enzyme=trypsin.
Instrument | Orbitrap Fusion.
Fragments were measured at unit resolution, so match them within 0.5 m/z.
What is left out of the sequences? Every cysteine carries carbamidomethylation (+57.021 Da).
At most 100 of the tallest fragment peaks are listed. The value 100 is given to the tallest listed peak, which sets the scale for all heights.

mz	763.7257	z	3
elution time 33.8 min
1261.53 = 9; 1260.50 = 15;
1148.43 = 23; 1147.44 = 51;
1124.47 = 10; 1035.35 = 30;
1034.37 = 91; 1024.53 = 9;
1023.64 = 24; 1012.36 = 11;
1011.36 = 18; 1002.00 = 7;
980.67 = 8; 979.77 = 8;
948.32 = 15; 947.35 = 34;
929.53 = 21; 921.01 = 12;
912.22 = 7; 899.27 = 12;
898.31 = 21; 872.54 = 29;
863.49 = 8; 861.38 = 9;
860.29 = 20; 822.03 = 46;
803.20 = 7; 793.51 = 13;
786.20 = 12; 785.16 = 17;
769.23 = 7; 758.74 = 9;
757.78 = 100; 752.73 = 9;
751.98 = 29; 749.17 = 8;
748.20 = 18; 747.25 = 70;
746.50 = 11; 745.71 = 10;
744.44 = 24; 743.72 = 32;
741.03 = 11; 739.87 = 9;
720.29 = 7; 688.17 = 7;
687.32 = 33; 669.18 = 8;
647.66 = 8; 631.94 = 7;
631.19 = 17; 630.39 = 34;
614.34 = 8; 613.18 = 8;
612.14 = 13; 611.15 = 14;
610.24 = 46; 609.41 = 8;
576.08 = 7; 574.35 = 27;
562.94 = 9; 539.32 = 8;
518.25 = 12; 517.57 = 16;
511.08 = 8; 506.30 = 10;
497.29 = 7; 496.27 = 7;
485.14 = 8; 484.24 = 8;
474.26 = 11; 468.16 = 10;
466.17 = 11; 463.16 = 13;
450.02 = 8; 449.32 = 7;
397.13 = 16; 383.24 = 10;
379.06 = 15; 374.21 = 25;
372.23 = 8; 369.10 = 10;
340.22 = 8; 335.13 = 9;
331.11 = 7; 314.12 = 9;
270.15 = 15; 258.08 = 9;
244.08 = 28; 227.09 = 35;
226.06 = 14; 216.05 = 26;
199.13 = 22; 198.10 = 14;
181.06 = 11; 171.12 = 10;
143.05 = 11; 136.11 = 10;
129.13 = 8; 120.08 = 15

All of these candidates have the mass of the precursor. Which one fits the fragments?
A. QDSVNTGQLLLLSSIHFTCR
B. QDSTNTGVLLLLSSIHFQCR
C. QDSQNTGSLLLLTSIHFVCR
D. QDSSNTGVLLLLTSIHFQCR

It is B, QDSTNTGVLLLLSSIHFQCR. Match counts for b and y ions: 6 for A, 26 for B, 5 for C and 12 for D.

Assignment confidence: 0.99
Peaks accounted for: y2 at 335.13, y3 at 463.16, y4 at 610.24, y5 at 747.25, y5^2+ at 374.21, y6 at 860.29, y7 at 947.35, y7^2+ at 474.26, y8 at 1034.37, y9 at 1147.44, y9^2+ at 574.35, y10 at 1260.50, y11^2+ at 687.32, y12^2+ at 743.72, y12^3+ at 496.27, y13^2+ at 793.51, y14^2+ at 822.03, y15^2+ at 872.54, y16^2+ at 929.53, y18^2+ at 1023.64, b2 at 244.08, b3 at 331.11, b8 at 803.20, y15-18^2+ at 863.49, b9-18 at 898.31, b10-18^2+ at 506.30, b11-18 at 1124.47, a2 at 216.05, precursor-18^3+ at 757.78, imm(F) at 120.08, y4 isotope at 611.15, y5 isotope at 748.20, y6 isotope at 861.38, b9-18 isotope at 899.27, y7 isotope at 948.32, y8 isotope at 1035.35, y9 isotope at 1148.43, y10 isotope at 1261.53